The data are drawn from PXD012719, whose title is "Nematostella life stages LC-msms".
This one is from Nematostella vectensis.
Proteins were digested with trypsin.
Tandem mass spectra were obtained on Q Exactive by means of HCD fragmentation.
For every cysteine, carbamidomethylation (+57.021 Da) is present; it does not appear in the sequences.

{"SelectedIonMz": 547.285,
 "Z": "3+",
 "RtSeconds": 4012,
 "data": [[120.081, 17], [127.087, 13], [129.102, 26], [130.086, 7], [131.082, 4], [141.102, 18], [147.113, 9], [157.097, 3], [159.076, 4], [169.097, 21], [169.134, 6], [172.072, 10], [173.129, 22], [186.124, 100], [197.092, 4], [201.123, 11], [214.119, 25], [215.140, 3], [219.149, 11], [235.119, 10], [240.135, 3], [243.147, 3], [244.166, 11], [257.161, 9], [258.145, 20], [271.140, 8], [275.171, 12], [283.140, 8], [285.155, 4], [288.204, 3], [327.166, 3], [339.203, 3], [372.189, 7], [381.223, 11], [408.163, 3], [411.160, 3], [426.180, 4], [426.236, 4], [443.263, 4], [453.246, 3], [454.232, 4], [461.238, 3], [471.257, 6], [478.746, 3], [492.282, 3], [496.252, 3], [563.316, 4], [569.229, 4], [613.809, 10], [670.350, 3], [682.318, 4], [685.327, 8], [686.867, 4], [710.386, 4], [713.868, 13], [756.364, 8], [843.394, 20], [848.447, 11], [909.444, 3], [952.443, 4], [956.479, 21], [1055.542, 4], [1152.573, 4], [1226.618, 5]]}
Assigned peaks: 147.113 is y1 | 275.171 is y2 | 461.238 is y4 | 685.327 is y6 | 756.364 is y7 | 843.394 is y8 | 956.479 is y9 | 478.746 is y9^2+ | 1055.542 is y10 | 1226.618 is y12 | 613.809 is y12^2+ | 670.350 is y13^2+ | 713.868 is y14^2+ | 214.119 is b2 | 471.257 is b5 | 129.102 is y1-H2O | 130.086 is y1-NH3 | 257.161 is y2-H2O | 258.145 is y2-NH3 | 372.189 is y3-H2O | 1152.573 is y11-NH3 | 197.092 is b2-NH3 | 283.140 is b3-H2O | 453.246 is b5-H2O | 454.232 is b5-NH3 | 186.124 is a2 | 443.263 is a5 | 131.082 is int. SA-CO | 159.076 is int. SA | 172.072 is int. GN | 173.129 is int. SL-CO | 201.123 is int. SL | 271.140 is int. GNV | 285.155 is int. LGN | 411.160 is int. HSAD
Interpretation: NVSLGNVLSAHSADQK
Probability: 99%
Close rivals: none found
Modified residues: none
Chemical formula: C68H114N22O25
Protein: Dipeptidyl peptidase 3 (dpp3, A7RZW4)
Species: Nematostella vectensis
Neutral mass: 1638.833 Da
Order not shown by the fragments: N1-V2, H11-S12, A13-D14